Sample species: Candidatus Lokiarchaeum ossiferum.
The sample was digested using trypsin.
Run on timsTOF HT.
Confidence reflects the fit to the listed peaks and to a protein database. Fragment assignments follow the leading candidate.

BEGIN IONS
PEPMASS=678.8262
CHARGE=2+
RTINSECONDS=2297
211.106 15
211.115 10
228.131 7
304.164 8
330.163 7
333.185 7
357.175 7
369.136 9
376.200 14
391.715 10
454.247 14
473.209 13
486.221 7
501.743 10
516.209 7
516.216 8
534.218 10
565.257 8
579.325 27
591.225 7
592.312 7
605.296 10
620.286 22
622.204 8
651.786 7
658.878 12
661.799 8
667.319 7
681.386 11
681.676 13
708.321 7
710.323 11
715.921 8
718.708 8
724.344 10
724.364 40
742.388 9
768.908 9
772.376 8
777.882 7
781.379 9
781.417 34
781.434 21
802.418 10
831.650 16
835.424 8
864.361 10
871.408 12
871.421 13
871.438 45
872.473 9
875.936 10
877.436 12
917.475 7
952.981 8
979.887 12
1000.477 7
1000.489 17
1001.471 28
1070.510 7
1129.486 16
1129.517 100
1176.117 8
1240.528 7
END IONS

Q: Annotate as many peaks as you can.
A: 1129.517 (y9), 871.438 (y7), 724.364 (y6), 620.286 (y10-18(2+)), 211.106 (b2-17), 534.218 (int QEEF), 304.164 (y2), 565.257 (y9(2+)), 228.131 (b2), 1240.528 (y10-17), 357.175 (b3), 486.221 (b4), 1000.477 (y8)

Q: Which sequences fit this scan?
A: VQEEFGYLSER
Conf.: secure, 99%